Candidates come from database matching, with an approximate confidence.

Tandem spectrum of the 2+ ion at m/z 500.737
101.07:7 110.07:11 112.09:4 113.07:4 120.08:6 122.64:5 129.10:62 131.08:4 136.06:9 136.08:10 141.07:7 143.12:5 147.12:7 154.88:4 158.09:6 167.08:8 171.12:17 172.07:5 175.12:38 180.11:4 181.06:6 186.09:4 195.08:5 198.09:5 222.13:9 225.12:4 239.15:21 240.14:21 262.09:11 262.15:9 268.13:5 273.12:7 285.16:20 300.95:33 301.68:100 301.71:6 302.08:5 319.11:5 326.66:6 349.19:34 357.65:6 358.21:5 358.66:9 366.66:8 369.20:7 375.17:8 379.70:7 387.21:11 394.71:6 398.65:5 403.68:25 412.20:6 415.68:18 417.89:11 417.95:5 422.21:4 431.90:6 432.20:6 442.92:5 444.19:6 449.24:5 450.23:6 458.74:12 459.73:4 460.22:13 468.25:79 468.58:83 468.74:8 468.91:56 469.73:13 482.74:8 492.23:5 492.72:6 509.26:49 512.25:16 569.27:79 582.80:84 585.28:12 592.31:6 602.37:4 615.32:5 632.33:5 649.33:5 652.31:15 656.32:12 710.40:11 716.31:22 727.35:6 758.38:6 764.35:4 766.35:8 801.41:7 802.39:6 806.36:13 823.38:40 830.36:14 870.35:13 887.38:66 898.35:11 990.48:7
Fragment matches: 112.09: Imm-R-NH3 | 136.08: Imm-Y | 143.12: a2 | 158.09: y1-NH3 | 171.12: b2 | 175.12: y1 | 262.15: y2 | 268.13: b3-NH3 | 285.16: b3 | 319.11: internal GNM(+15.99) | 326.66: y6-CH4SO++ | 349.19: y3 | 358.66: y6++ | 412.20: y8-CH4SO++ | 415.68: y7++ | 432.20: b4 | 444.19: y8++ | 468.74: parent-CH4SO++ | 492.23: parent-NH3++ | 512.25: y4 | 569.27: y5 | 652.31: y6-CH4SO | 716.31: y6 | 766.35: y7-CH4SO | 823.38: y8-CH4SO | 830.36: y7 | 870.35: y8-NH3 | 887.38: y8
Hits:
1) IGNM(+15.99)GYSSR, confident
Matched intensity: 32%
Cleavages seen: 8 of 8
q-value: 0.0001
Protein match: Alanine--glyoxylate aminotransferase family protein (RAK27_04655, A0AAW9JQS2)
Location: 357-365
Measured neutral mass: 999.459 Da
Apparently also in the isolation window: GTNAAYGM(+15.99)AK, charge 2, m/z 500.24; its peaks: 147.12: y1 | 273.12: b3 | 422.21: y4 | 585.28: y5 | 656.32: y6 | 727.35: y7

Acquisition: Recorded for this sample: material: bacterial cells; medium: meat simulation medium; time: exponential growth phase. Protease used: trypsin. MS2 spectra: HCD, acquired on Q Exactive HF-X.